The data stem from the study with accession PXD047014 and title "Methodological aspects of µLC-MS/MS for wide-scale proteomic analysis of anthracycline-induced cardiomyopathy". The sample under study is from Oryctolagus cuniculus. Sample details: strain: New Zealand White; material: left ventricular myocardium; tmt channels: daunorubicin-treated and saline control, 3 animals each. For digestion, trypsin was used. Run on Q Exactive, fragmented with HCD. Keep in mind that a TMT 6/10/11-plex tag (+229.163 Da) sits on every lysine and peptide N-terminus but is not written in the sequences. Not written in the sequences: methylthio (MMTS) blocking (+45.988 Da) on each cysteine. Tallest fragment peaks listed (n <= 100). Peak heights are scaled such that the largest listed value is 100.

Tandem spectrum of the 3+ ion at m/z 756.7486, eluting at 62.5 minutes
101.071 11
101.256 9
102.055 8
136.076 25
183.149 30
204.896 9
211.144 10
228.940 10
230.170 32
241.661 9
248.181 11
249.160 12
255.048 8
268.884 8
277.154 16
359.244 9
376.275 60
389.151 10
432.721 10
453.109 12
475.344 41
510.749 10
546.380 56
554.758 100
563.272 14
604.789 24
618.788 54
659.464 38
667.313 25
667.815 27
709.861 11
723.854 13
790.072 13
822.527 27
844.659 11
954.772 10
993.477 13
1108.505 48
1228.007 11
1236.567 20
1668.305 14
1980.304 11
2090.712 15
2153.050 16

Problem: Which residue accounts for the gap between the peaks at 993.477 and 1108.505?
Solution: The residue matching the gap of 115.028 is aspartate (D), residue mass 115.027.

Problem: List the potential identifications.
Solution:
- YRGEEEDQPIYLAVK, 99%

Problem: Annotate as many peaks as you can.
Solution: 554.76 [b7(2+)] | 376.28 [y1] | 546.38 [y3] | 618.79 [b8(2+)] | 1108.51 [b7] | 475.34 [y2] | 659.46 [y4] | 230.17 [tag ion] | 183.15 [internal PI-CO] | 667.82 [b9(2+) M+1] | 822.53 [y5] | 667.31 [b9(2+)] | 136.08 [imm. Y] | 1236.57 [b8] | 277.15 [internal IY] | 993.48 [b6] | 723.85 [b10(2+)] | 249.16 [internal IY-CO] | 101.07 [imm. Q] | 432.72 [b5(2+)] | 211.14 [internal PI] | 359.24 [y1-NH3] | 102.06 [imm. E]